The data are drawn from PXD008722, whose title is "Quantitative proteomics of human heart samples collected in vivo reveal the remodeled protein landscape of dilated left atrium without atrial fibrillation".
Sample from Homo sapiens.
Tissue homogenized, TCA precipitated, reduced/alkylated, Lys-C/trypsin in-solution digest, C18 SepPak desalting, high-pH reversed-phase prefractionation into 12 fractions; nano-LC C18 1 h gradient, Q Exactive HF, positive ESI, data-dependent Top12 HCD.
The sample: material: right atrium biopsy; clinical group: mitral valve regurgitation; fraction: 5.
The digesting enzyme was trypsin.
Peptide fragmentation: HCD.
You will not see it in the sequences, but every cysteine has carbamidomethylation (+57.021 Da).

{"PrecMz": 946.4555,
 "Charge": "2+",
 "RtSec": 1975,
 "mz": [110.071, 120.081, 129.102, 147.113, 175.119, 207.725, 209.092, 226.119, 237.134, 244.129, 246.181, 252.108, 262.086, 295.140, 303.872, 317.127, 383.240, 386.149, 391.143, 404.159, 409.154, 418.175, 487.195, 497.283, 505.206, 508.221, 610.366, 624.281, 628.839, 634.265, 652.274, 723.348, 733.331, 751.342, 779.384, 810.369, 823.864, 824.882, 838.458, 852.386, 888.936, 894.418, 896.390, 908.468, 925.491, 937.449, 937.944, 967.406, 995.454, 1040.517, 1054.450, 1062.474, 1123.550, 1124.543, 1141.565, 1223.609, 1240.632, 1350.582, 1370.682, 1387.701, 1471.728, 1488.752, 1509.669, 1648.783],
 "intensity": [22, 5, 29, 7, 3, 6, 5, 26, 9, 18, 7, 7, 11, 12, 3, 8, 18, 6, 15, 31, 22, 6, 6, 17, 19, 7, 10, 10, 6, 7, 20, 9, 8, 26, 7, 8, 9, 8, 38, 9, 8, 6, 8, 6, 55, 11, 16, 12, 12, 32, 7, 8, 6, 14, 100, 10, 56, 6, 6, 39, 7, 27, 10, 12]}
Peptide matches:
* DKCTFVTDSPMLNHVK, 0.99
Mods: only the fixed ones | Calculated monoisotopic mass: 1890.8968 Da | Matched intensity: 87% | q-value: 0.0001 | Measured neutral mass: 1890.896 Da | Stretches of unproven order: P10-M11
Explained peaks: 147.11 (y1 +K) | 246.18 (y2 +V) | 383.24 (y3 +H) | 497.28 (y4 +N) | 610.37 (y5 +L) | 838.46 (y7 +PM) | 925.49 (y8 +S) | 1040.52 (y9 +D) | 1141.57 (y10 +T) | 1240.63 (y11 +V) | 1387.70 (y12 +F) | 1488.75 (y13 +T) | 1648.78 (y14 +C) | 888.94 (y15^2 +K) | 244.13 (b2 +DK) | 404.16 (b3 +C) | 505.21 (b4 +T) | 652.27 (b5 +F) | 751.34 (b6 +V) | 852.39 (b7 +T) | 1054.45 (b9 +DS) | 1509.67 (b13) | 823.86 (b14^2 +H) | 129.10 (y1-18) | 908.47 (y8-17) | 1123.55 (y10-18) | 1124.54 (y10-17) | 1223.61 (y11-17) | 1370.68 (y12-17) | 1471.73 (y13-17) | 226.12 (b2-18) | 386.15 (b3-18) | 487.20 (b4-18) | 634.27 (b5-18) | 733.33 (b6-18) | 624.28 (a5) | 723.35 (a6) | 937.45 (parent-18^2) | 937.94 (parent-17^2) | 237.13 (internal-HV) | 252.11 (internal-NH) | 262.09 (internal-CT) | 391.14 (internal-CTF-18) | 409.15 (internal-CTF) | 508.22 (internal-CTFV) | 110.07 (immonium H) | 120.08 (immonium F)